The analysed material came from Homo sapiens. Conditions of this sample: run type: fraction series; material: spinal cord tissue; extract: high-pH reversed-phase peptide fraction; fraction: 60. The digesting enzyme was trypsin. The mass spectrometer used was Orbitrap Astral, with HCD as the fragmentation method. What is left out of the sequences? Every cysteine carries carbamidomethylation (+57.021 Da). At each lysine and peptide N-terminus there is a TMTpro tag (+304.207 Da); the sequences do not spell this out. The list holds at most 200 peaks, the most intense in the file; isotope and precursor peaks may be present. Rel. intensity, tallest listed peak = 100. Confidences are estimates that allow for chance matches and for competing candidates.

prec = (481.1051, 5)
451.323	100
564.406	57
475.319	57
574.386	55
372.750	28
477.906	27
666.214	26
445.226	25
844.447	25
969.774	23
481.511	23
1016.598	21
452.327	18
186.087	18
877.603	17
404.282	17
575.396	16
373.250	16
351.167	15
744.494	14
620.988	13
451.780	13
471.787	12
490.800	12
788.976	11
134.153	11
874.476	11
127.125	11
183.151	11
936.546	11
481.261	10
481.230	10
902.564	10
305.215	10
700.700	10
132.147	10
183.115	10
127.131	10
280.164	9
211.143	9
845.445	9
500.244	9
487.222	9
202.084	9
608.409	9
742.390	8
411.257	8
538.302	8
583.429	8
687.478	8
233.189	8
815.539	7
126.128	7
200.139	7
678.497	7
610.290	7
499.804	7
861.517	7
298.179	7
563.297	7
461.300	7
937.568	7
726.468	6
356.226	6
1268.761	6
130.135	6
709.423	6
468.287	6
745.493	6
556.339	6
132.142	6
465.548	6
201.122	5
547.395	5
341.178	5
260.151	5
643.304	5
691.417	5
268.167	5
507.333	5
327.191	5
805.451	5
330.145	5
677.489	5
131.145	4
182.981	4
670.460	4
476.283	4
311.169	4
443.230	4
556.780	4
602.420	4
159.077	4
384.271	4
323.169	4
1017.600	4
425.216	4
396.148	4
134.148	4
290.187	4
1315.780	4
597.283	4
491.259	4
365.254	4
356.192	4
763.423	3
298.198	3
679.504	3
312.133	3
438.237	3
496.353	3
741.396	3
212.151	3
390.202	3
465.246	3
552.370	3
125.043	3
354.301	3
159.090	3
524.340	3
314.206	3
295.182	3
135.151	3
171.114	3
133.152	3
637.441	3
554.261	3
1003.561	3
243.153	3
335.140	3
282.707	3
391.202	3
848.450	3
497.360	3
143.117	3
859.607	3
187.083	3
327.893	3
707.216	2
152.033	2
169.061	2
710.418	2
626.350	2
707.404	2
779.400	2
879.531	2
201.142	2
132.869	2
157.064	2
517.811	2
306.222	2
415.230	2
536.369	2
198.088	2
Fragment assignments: 451.323 y_1+, 564.406 y_2+, 282.707 y_2++, 677.489 y_3+, 877.603 y_5+, 608.409 y_8++, 404.282 b_1+, 475.319 b_2+, 574.386 b_3+, 687.478 b_4+, 744.494 b_5+, 815.539 b_6+, 902.564 b_7+, 1016.598 b_9+, 859.607 y_5-H2O+, 202.084 int(SGG), 280.164 int(PLS-H2O), 298.179 int(PLS), 314.206 int(LSL), 356.192 int(GIGQ), 411.257 int(PLSL), 305.215 whole tag, 126.128 tag reporter, 127.125 tag reporter, 127.131 tag reporter, 130.135 tag reporter, 131.145 tag reporter, 132.142 tag reporter, 132.147 tag reporter, 133.152 tag reporter, 134.148 tag reporter, 134.153 tag reporter, 135.151 tag reporter, 452.327 y_1+ isotope, 745.493 b_5+ isotope, 1017.600 b_9+ isotope
Candidate peptides:
* VAVLGASGGIGQPLSLLLK (high, 99%)
Chemical formula: C98[13C]14H195N23[15N]4O29 | Theoretical neutral mass: 2400.4965 Da | Explained intensity: 40% | Backbone bonds with an ion: 13 of 18 | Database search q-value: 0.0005 | Source protein: Malate dehydrogenase, mitochondrial (MDH2, P40926) | Protein positions: 27-45 | Protein's organism: Homo sapiens